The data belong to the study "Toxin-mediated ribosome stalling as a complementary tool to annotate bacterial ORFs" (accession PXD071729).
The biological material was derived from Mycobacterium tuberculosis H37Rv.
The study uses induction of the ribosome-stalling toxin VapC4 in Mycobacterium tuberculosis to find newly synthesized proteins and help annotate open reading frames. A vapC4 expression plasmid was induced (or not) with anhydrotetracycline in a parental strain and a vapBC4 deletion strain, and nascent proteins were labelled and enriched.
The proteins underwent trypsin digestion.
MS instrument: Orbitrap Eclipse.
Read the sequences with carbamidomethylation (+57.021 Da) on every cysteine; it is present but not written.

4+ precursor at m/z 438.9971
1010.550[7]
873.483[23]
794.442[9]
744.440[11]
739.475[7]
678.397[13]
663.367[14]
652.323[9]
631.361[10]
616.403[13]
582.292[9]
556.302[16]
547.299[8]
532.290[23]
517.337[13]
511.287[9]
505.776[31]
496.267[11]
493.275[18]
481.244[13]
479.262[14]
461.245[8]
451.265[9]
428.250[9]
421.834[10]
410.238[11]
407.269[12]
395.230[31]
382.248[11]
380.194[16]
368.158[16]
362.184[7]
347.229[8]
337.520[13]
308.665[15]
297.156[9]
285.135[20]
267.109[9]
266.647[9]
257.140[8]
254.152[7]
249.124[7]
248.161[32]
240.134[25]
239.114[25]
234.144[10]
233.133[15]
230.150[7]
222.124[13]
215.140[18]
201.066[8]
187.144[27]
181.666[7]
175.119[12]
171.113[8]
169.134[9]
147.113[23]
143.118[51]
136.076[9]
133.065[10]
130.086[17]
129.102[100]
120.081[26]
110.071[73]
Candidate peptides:
- EKGLTLTHELVHFTK (confidence 99%)
PTMs: none
Chemical formula: C80H129N21O23
Precursor mass error: +1.3 ppm
Explained intensity: 75%
Protein: Cyclopropane mycolic acid synthase 3 (pcaA, P9WPB3)
Measured neutral mass: 1751.959 Da
Assignments: 129.102 [y1-18], 110.071 [imm. H], 143.118 [internal-GL-28], 248.161 [y2], 395.230 [y3], 505.776 [y8^2+], 187.144 [internal-LT-28], 120.081 [imm. F], 240.134 [b2-18], 239.114 [internal-TH], 873.483 [y7], 532.290 [y4], 147.113 [y1], 285.135 [internal-HF], 215.140 [internal-LT], 130.086 [y1-17], 380.194 [internal-HEL], 556.302 [y9^2+], 368.158 [internal-THE], 479.262 [internal-HELV], 663.367 [y11^2+], 337.520 [y8^3+], 481.244 [internal-LTHE], 744.440 [y6], 496.267 [b9-18^2+], 410.238 [b4-18], 631.361 [y5], 297.156 [b3-18], 428.250 [b4], 267.109 [internal-HE], 511.287 [b5-18], 266.647 [y4^2+], 547.299 [y9-18^2+], 257.140 [internal-HF-28], 171.113 [internal-GL], 362.184 [internal-HEL-18], 1010.550 [y8], 230.150 [a2], 249.124 [internal-FT]